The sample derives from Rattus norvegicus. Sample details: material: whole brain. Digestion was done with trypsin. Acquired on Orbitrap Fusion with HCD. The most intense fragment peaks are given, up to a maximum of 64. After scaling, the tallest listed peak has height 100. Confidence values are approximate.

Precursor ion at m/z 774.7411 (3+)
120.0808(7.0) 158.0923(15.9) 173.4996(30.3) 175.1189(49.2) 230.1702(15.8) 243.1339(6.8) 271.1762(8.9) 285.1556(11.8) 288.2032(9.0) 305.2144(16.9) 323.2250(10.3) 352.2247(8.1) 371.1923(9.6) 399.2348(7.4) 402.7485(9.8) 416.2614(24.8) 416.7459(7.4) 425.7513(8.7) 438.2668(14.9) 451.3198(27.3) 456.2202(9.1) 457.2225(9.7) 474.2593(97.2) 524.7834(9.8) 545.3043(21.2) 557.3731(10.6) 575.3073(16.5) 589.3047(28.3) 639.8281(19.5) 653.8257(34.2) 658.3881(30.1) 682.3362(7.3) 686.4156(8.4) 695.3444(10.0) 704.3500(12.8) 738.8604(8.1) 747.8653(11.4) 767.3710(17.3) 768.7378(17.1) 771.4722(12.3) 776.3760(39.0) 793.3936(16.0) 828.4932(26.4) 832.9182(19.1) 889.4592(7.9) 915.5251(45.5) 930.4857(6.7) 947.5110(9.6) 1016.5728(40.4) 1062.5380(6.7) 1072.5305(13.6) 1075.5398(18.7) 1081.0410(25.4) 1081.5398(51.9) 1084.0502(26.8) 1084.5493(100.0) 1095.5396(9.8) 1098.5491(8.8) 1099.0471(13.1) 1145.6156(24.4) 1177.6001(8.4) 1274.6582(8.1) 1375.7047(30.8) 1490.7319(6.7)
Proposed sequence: [+304.2071]-RLEEDTEETSGLLEQLR (99%)
Modifications: a TMTpro tag on the N-terminus | Chemical formula: C91[13C]7H165N25[15N]2O37 | Share of listed intensity explained: 61% | Backbone bonds with an ion: 14 of 16 | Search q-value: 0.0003 | Source protein: Golgin A3 (Golga3, D3ZLD5) | Taxon: Rattus norvegicus
Marked peaks:
- 158.0923: y1-NH3
- 175.1189: y1
- 243.1339: int. LE
- 271.1762: y2-NH3
- 288.2032: y2
- 305.2144: intact tag
- 352.2247: b3 2+
- 371.1923: int. LEQ
- 399.2348: y3-NH3
- 416.2614: y3
- 416.7459: b4 2+
- 474.2593: b5 2+
- 524.7834: b6 2+
- 545.3043: y4
- 557.3731: b2-NH3
- 589.3047: b7 2+
- 653.8257: b8 2+
- 658.3881: y5
- 686.4156: b3-NH3
- 695.3444: b9-H2O 2+
- 704.3500: b9 2+
- 738.8604: b10-H2O 2+
- 747.8653: b10 2+
- 767.3710: b11-H2O 2+
- 768.7378: prec-H2O 3+
- 771.4722: y6
- 776.3760: b11 2+
- 828.4932: y7
- 832.9182: b12 2+
- 889.4592: b13 2+
- 915.5251: y8
- 930.4857: b5-NH3
- 947.5110: b5
- 1016.5728: y9
- 1145.6156: y10
- 1177.6001: b7
- 1274.6582: y11
- 1375.7047: y12
- 1490.7319: y13